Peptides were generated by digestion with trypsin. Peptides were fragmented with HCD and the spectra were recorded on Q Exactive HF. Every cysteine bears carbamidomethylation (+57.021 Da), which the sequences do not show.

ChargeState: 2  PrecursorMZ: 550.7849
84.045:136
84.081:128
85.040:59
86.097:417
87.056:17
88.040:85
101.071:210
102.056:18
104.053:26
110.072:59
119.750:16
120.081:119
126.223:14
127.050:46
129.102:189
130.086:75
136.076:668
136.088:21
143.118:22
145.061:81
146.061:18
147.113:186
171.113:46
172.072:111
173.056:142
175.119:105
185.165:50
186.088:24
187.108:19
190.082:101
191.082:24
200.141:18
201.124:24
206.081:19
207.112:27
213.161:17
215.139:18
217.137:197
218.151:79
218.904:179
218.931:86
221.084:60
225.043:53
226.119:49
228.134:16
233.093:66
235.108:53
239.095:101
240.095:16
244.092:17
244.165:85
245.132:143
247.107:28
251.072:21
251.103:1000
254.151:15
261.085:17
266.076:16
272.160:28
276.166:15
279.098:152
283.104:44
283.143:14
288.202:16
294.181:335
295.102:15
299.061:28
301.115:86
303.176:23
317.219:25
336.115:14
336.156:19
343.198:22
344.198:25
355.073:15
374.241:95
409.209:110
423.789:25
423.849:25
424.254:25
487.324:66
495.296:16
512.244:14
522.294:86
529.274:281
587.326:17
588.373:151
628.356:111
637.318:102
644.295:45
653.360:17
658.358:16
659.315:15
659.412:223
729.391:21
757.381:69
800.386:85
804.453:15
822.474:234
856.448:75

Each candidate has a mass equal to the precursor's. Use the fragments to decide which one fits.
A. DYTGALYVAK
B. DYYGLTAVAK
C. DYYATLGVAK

Option C. The number of matched b and y ions is 5 for A, 6 for B and 10 for C.

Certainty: near certain, 99%
Ions assigned:
- K-NH3 immonium, 84.081
- L/I immonium, 86.097
- a1, 88.040
- y1-H2O, 129.102
- y1-NH3, 130.086
- Y immonium, 136.076
- internal-LG-CO, 143.118
- y1, 147.113
- internal-LG, 171.113
- y2-H2O, 200.141
- y2-NH3, 201.124
- internal-YA-CO, 207.112
- internal-TL, 215.139
- y2, 218.151
- internal-GVA, 228.134
- internal-YA, 235.108
- y5(2+), 244.165
- a2, 251.103
- internal-TLG-H2O, 254.151
- b2-H2O, 261.085
- internal-TLG, 272.160
- b2, 279.098
- y3, 317.219
- internal-YAT, 336.156
- internal-ATLG, 343.198
- y4, 374.241
- y5, 487.324
- y6, 588.373
- y7, 659.412
- y8, 822.474
Probably co-isolated: DGQYDLDFK [z=2] - b2 173.056, y2 294.181, b3 301.115, y3 409.209, y4 522.294, y5 637.318, y6 800.386